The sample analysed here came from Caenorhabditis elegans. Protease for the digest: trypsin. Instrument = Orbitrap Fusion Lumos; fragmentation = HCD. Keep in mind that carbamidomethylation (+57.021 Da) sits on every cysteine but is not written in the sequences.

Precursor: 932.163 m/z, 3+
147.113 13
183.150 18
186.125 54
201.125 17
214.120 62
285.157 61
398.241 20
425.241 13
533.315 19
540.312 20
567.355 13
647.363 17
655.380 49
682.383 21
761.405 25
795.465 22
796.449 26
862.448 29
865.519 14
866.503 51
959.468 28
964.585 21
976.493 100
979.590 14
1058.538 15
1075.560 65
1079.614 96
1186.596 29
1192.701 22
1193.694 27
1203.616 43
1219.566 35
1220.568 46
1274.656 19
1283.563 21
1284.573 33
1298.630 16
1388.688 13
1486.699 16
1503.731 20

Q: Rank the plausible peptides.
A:
1. NVAIKEPLVDIVDNAQVNTNNCLLK: confident, 99%

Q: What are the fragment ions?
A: y1 = 147.11 | a2 = 186.13 | b2 = 214.12 | b3 = 285.16 | b4 = 398.24 | PLVD internal = 425.24 | y4 = 533.32 | b10^2 = 540.31 | y5 = 647.36 | b6 = 655.38 | y6 = 761.41 | b15^2 = 796.45 | y7 = 862.45 | b8 = 865.52 | y8-NH3 = 959.47 | b9 = 964.59 | y8 = 976.49 | y9-NH3 = 1058.54 | y9 = 1075.56 | b10 = 1079.61 | y10-NH3 = 1186.60 | b11 = 1192.70 | b11 13C = 1193.69 | y10 = 1203.62 | y11 = 1274.66 | y13-NH3 = 1486.70 | y13 = 1503.73

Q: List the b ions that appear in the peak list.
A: b2, b3, b4, b6, b8, b9, b10, b11 and b15.

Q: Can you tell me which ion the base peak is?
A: The m/z 976.493 peak is y8, meaning the last 8 residues (NTNNCLLK), charge 1+.

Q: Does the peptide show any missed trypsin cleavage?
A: 1, located after K5.